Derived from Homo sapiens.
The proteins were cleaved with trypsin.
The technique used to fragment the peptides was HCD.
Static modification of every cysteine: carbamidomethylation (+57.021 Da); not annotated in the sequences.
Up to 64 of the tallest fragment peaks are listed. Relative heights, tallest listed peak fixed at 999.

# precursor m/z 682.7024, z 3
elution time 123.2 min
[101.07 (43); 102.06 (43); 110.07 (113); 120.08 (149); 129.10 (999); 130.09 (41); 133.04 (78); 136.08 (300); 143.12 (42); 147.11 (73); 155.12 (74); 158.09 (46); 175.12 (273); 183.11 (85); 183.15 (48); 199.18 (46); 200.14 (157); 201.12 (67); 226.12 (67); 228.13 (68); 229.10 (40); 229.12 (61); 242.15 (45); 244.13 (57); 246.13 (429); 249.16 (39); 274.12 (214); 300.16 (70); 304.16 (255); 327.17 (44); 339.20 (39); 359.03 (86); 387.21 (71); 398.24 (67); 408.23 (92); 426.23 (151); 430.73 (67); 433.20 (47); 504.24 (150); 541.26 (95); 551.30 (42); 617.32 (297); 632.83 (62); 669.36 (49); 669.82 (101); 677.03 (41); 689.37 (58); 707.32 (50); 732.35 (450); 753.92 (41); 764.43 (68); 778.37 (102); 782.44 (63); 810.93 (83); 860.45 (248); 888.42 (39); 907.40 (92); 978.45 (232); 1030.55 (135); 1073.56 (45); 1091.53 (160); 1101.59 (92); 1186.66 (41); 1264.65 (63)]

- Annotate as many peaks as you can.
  [(175.12, "y1 +R"), (304.16, "y2 +E"), (433.20, "y3 +E"), (504.24, "y4 +A"), (617.32, "y5 +L"), (732.35, "y6 +D"), (860.45, "y7 +K"), (430.73, "y7²⁺"), (1030.55, "y9 +GL"), (1101.59, "y10 +A"), (551.30, "y10²⁺"), (1264.65, "y11 +Y"), (632.83, "y11²⁺"), (689.37, "y12²⁺ +L"), (810.93, "y14²⁺ +DK"), (327.17, "b3 +[-17.0265]-QSK"), (426.23, "b4 +V"), (541.26, "b5 +D"), (669.36, "b6 +K"), (782.44, "b7 +L"), (1073.56, "b10 +YAG"), (1186.66, "b11 +L"), (158.09, "y1-NH3"), (408.23, "b4-H2O"), (764.43, "b7-H2O"), (398.24, "a4"), (677.03, "precursor-NH3³⁺"), (201.12, "DL-CO internal"), (229.12, "DL internal"), (242.15, "AGL internal"), (244.13, "DK internal"), (300.16, "DLA internal"), (101.07, "Imm-Q"), (102.06, "Imm-E"), (136.08, "Imm-Y")]

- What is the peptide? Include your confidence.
    [-17.0265]-QSKVDKLYAGLKDLAEER, probability 0.99

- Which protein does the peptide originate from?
  Spectrin beta chain, non-erythrocytic 1 (SPTBN1, Q01082), residues 1673 to 1690.

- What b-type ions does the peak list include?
  b3, b4, b5, b6, b7, b10 and b11.